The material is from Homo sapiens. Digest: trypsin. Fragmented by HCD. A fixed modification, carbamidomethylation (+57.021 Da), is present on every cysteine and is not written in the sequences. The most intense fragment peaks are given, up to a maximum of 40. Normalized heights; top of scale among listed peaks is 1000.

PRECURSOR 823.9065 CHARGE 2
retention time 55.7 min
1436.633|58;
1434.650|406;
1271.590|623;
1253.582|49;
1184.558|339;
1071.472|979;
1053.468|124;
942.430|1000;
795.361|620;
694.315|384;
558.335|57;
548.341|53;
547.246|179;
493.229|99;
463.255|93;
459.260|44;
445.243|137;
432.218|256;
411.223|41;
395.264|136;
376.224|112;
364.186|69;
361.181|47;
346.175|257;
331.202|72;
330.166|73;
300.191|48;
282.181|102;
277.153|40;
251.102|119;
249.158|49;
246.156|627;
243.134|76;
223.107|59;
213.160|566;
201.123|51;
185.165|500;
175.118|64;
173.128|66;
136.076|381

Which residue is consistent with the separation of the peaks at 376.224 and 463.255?
Observed difference: 87.031. Matching residue: serine (S). Residue mass: 87.032.

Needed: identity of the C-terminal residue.
Residue: arginine (R).

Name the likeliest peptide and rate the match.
{"VLYSLEFTFDADAR": "99%"}

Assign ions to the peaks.
immonium Y	136.08
int. SL-CO	173.13
y1	175.12
a2	185.17
int. SL	201.12
b2	213.16
int. YS-CO	223.11
int. LE	243.13
y2	246.16
int. LY-CO	249.16
int. YS	251.10
int. LY	277.15
int. SLE	330.17
int. LYS-H2O	346.18
y3	361.18
int. LYS	364.19
b3	376.22
y4	432.22
b4-H2O	445.24
b4	463.26
int. YSLE	493.23
y5	547.25
y6	694.32
y7	795.36
y8	942.43
y9-H2O	1053.47
y9	1071.47
y10	1184.56
y11-H2O	1253.58
y11	1271.59
y12	1434.65

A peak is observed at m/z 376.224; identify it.
That's b3 at m/z 376.224, in other words the first 3 residues (VLY), charge 1+.

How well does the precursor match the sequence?
The deviation from the calculated m/z of 823.9067 is -0.2 ppm.